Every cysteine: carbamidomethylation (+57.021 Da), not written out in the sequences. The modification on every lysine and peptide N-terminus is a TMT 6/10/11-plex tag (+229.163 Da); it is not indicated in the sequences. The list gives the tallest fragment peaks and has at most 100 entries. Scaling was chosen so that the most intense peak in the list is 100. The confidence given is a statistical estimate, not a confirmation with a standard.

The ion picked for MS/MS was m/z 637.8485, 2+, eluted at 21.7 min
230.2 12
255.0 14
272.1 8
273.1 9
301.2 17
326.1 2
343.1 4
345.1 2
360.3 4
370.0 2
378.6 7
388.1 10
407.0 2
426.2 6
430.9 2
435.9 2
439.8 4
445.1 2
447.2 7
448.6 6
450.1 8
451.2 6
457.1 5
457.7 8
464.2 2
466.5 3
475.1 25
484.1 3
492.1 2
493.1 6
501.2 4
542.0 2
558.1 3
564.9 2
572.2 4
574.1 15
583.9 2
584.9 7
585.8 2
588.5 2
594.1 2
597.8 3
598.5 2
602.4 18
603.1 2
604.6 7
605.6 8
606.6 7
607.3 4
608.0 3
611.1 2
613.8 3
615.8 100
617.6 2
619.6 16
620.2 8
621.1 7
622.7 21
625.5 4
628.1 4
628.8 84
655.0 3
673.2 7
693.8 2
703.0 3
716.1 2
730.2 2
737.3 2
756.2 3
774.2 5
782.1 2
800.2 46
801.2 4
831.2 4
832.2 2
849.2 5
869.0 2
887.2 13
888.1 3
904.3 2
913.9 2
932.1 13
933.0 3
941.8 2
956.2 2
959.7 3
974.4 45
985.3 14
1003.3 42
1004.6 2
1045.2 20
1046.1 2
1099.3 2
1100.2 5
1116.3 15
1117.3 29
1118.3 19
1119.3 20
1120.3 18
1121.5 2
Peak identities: [(255.0, "y2-NH3"), (272.1, "y2"), (273.1, "a1"), (301.2, "b1"), (343.1, "y3"), (360.3, "a2"), (370.0, "b2-H2O"), (388.1, "b2"), (426.2, "y4-H2O"), (447.2, "a3"), (457.1, "b3-H2O"), (475.1, "b3"), (484.1, "y5-NH3"), (501.2, "y5"), (572.2, "b4"), (602.4, "y6"), (628.8, "p-H2O(2+)"), (673.2, "b5"), (774.2, "b6"), (800.2, "y8"), (801.2, "y8 13C"), (831.2, "b7"), (832.2, "b7 13C"), (887.2, "y9"), (888.1, "y9 13C"), (932.1, "b8"), (933.0, "b8 13C"), (974.4, "y10"), (985.3, "b9-H2O"), (1003.3, "b9")]
Leading candidate: ASSPTTGTAPR
Confidence: very strong, 99%
Modifications: only the fixed ones | Molecular formula: C50[13C]4H92N15[15N]O19 | Monoisotopic mass: 1273.6829 Da | Error: -0.4 ppm | Protein: E3 ubiquitin-protein ligase MARCHF1 (Marchf1, Q6NZQ8) | Residues: 55-65 | Organism: Mus musculus | Residues the ladder does not order: P10-R11

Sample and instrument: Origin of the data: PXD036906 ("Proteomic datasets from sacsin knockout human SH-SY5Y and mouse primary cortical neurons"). Taxonomy: Mus musculus. The proteins had been digested by trypsin. The fragmentation method was CID. Fragment masses are of low resolution, good to about 0.5 m/z.